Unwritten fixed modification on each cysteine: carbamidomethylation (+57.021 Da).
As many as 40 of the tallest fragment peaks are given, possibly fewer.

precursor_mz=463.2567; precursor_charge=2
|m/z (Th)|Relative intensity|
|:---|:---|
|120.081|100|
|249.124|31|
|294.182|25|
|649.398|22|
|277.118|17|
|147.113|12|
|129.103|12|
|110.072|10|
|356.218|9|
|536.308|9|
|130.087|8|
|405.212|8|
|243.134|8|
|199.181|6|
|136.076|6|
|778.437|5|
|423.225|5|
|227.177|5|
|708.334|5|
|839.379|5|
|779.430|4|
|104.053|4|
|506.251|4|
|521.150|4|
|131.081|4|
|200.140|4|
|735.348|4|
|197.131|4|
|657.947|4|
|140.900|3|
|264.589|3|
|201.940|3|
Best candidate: FELLEFK 99%
Calculated monoisotopic mass: 924.4957 Da; Precursor mass error: +3.4 ppm; Bonds covered: 6 of 6; Stretches of unproven order: none
Assigned peaks: [(120.081, "Imm-F"), (129.103, "y1-H2O"), (130.087, "y1-NH3"), (147.113, "y1"), (199.181, "internal-LL-CO"), (227.177, "internal-LL"), (243.134, "internal-EL"), (249.124, "a2"), (277.118, "b2"), (294.182, "y2"), (356.218, "internal-ELL"), (405.212, "y3-H2O"), (423.225, "y3"), (536.308, "y4"), (649.398, "y5"), (778.437, "y6")]

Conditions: Recorded for this sample: organism: Plasmodium falciparum; strain: NF54; extract: streptavidin pull-down of biotinylated proteins; method: nanoLC-MS/MS Orbitrap Exploris 480 DDA positive mode. enzyme=trypsin. Dissociation method: HCD.